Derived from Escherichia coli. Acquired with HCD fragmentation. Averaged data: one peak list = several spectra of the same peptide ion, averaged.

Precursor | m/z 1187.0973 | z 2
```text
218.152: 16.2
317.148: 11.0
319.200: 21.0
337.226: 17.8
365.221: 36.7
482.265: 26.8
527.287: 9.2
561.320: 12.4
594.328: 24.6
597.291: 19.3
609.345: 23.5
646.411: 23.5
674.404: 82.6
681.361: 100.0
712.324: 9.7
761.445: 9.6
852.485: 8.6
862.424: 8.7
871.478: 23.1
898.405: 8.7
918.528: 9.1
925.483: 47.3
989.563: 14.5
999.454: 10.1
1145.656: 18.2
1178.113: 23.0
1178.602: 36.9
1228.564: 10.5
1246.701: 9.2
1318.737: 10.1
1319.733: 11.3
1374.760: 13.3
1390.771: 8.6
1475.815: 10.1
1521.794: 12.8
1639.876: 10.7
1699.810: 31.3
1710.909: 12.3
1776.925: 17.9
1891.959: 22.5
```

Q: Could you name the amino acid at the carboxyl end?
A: The residue is lysine (K).

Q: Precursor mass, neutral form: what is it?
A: (m/z − 1.00728) × 2 = 2372.180 Da.

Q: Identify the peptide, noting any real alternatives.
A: RSAVFIPFAGVTQTWDDYTAK
Estimated confidence: very high

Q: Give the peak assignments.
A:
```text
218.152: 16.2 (y2)
317.148: 11.0 (?)
319.200: 21.0 (y3)
337.226: 17.8 (?)
365.221: 36.7 (?)
482.265: 26.8 (y4)
527.287: 9.2 (?)
561.320: 12.4 (b5)
594.328: 24.6 (?)
597.291: 19.3 (y5)
609.345: 23.5 (?)
646.411: 23.5 (a6)
674.404: 82.6 (b6)
681.361: 100.0 (?)
712.324: 9.7 (y6)
761.445: 9.6 (?)
852.485: 8.6 (?)
862.424: 8.7 (?)
871.478: 23.1 (?)
898.405: 8.7 (y7)
918.528: 9.1 (b8)
925.483: 47.3 (?)
989.563: 14.5 (b9)
999.454: 10.1 (y8)
1145.656: 18.2 (b11)
1178.113: 23.0 (parent-18^2)
1178.602: 36.9 (parent-17^2)
1228.564: 10.5 (y10)
1246.701: 9.2 (b12)
1318.737: 10.1 (?)
1319.733: 11.3 (?)
1374.760: 13.3 (b13)
1390.771: 8.6 (?)
1475.815: 10.1 (b14)
1521.794: 12.8 (?)
1639.876: 10.7 (?)
1699.810: 31.3 (y15)
1710.909: 12.3 (?)
1776.925: 17.9 (b16)
1891.959: 22.5 (b17)
```

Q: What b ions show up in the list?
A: b5, b6, b8, b9, b11, b12, b13, b14, b16 and b17.